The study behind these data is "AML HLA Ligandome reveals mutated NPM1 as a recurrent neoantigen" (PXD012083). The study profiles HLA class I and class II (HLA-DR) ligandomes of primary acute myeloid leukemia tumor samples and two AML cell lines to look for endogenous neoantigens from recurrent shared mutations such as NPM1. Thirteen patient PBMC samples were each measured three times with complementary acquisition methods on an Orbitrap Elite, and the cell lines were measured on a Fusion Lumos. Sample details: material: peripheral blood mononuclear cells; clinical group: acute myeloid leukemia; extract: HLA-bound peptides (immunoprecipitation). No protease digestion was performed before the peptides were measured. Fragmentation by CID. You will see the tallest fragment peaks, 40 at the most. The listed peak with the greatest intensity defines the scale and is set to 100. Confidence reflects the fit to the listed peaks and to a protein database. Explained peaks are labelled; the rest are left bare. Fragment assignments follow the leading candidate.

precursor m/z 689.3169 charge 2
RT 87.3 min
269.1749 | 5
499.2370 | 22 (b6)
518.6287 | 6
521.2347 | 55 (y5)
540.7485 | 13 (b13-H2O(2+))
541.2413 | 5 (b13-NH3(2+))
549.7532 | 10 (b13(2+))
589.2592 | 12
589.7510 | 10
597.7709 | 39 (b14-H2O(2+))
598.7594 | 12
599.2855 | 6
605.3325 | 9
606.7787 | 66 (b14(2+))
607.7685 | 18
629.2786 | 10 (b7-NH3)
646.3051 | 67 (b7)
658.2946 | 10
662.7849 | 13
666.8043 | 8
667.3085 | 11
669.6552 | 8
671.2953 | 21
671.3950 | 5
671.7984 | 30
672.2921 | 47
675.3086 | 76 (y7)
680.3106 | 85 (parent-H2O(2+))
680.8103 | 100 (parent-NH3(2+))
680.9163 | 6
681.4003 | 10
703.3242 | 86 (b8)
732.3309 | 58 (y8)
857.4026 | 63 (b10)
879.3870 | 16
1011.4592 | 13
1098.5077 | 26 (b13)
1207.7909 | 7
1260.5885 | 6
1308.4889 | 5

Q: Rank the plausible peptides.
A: RGGGGNFGPGPGSNF
Confidence: 0.99

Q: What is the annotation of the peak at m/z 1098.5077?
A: The peak at m/z 1098.5077 is assigned to b13, which represents the first 13 residues (RGGGGNFGPGPGS), charge 1+.